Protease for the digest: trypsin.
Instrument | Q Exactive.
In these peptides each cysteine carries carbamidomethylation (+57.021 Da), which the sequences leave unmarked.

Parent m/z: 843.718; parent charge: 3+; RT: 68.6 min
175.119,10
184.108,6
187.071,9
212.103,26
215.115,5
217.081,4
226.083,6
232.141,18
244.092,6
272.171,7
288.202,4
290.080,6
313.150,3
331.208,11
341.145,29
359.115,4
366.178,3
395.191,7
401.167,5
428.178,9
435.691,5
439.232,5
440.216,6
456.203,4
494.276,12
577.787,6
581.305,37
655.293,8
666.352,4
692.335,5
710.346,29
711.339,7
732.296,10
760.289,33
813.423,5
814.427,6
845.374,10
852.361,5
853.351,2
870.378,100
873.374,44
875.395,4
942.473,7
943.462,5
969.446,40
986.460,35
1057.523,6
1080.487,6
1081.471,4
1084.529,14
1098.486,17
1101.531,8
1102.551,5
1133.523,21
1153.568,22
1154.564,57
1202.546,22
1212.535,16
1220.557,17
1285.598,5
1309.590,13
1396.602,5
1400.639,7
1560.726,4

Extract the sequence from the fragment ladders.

The precursor's neutral mass is 2528.132 Da, given m/z 843.718 and charge 3+.

y ladder from the C-terminus, baseline water + proton = 19.018:
y1 175.119: +156.101 = R
y2 232.141: +57.022 = G
y3 331.208: +99.067 = V
y4 494.276: +163.068 = Y
y5 581.305: +87.029 = S
y6 710.346: +129.041 = E
y7 870.378: +160.032 = C(+57.02)
y8 969.446: +99.068 = V
y9 1098.486: +129.040 = E
y10 1212.535: +114.049 = N
y11 1309.590: +97.055 = P
Intact peptide (MH+) less the final y ion: 1219.55 = a gap, left open

b fragments, read from the N-terminus, starting with one proton (1.007):
b2 217.081: +216.074 = possibly D + T, or E + S (order not shown)
b ion 760.289: +543.208 = a gap, left open
b ion 873.374: +113.085 = L/I
b ion 986.460: +113.086 = L/I
b ion 1133.523: +147.063 = F
b ion 1220.557: +87.034 = S

The steps fix [216.074][543.208]LLFSPNEVCESYVGR, where a mass stands for residues that they leave open. I and L are not distinguished.

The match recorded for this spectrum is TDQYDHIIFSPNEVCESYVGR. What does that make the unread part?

216.074 = TD (calculated 216.075)
543.208 = QYDH (calculated 543.208)
The whole peptide comes to 2528.128 Da, against 2528.132 measured.

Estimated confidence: almost certain
Peaks accounted for:
y7 870.378
b7 873.374
y8 969.446
y5 581.305
b8 986.460
b6 760.289
y6 710.346
internal PNE 341.145
internal PN 212.103
b10-H2O 1202.546
b9 1133.523
y2 232.141
y9 1098.486
b10 1220.557
y10 1212.535
y11 1309.590
y4 494.276
y3 331.208
a7 845.374
a6 732.296
y1 175.119
internal SPNE 428.178
y11^2 655.293
internal DQ 244.092
internal PN-CO 184.108
internal PNEV 440.216
internal CE 290.080
y9-H2O 1080.487
y7^2 435.691
y12 1396.602
y6-H2O 692.335
y2-NH3 215.115
y7-H2O 852.361
y9-NH3 1081.471
b2 217.081
internal DHI 366.178
y7-NH3 853.351
Likely co-fragmented peptide: GEVDMPNEFNIYTR, charge 2, m/z 842.89; its peaks: b2 187.071, b4 401.167, y3 439.232, y5 666.352, y6 813.423, y7 942.473, y9 1153.568